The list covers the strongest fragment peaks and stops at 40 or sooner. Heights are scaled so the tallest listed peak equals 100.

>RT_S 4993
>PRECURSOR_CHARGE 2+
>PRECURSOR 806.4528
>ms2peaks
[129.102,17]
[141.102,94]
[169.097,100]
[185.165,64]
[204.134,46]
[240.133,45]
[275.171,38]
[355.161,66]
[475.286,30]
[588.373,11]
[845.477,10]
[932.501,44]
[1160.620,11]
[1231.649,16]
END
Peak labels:
ion	m/z
y2	204.134
y3	275.171
y5	475.286
y6	588.373
y8	845.477
y9	932.501
y11	1160.620
y12	1231.649
y1-H2O	129.102
a2	185.165
int PA-CO	141.102
int PA	169.097
int PAA	240.133
int PAAD	355.161
Proposed sequence: VIPAADLSEQISLAGK
Reliability: 0.99
Mods: none | Molecular formula: C71H122N18O24 | Precursor mass error: +1.9 ppm | Bond coverage: 8 of 15 | Residues the ladder does not order: V1-A4, D6-L7, E9-Q10, S12-L13, G15-K16

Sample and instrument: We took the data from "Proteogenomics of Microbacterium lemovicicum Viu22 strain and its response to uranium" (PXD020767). Sample: Microbacterium sp. LEw-1055. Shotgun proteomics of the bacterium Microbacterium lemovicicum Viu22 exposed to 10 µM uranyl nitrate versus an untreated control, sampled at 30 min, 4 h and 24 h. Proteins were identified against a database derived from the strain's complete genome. Sample details: strain: Viu22. Peptides were produced with trypsin as the protease. The data come from Q Exactive HF.